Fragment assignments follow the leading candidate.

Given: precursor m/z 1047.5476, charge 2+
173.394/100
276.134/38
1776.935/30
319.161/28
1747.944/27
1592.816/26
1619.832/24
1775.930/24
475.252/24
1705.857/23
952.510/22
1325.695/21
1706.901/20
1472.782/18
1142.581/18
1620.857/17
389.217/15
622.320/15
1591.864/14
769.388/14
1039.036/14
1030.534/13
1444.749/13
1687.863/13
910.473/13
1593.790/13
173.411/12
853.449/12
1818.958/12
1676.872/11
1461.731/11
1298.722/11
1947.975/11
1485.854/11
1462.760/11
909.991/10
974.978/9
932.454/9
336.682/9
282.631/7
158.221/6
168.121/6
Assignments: 319.161 (y3 +GN[Deamidated]K); 475.252 (y5 +GV); 622.320 (y6 +F); 769.388 (y7 +F); 932.454 (y8 +Y); 1142.581 (y10 +PL); 1461.731 (y12 +YR); 1592.816 (y13 +M); 1705.857 (y14 +L); 853.449 (y14^2+); 1818.958 (y15 +I); 909.991 (y15^2+); 276.134 (b2 +FQ); 389.217 (b3 +I); 952.510 (b7); 1325.695 (b10 +PLY); 1472.782 (b11 +F); 1619.832 (b12 +F); 1676.872 (b13 +G); 1775.930 (b14 +V); 1947.975 (b16 +GN[Deamidated]); 1444.749 (y12-NH3); 1747.944 (a14); 1039.036 (precursor-NH3^2+); 1776.935 (b14 isotope)
Peptide call: FQILMYRPLYFFGVGN[Deamidated]K
Posterior probability: 95%
PTMs: deamidation on N16
Formula: C103H148N22O23S
Explained intensity: 62%
Backbone bonds with an ion: 12 of 16
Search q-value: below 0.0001
Protein match: Periplasmic oligopeptide-binding protein (oppA, A0A0D8FXN5)
Location: 89-105
Protein's organism: Ferrimicrobium acidiphilum
Residues the ladder does not order: F1-Q2, Y6-R7, P8-L9, G15-N16

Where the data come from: The sample derives from Ferrimicrobium acidiphilum DSM 19497. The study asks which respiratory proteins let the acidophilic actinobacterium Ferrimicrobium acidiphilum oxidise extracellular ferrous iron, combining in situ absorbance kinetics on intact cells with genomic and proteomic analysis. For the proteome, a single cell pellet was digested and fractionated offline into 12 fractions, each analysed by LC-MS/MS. Sample details: run type: fraction series; strain: DSM 19497; material: cells; fraction: basic reverse phase fraction 11. Protease: trypsin. Mass spectrometer Orbitrap Fusion, fragmentation HCD.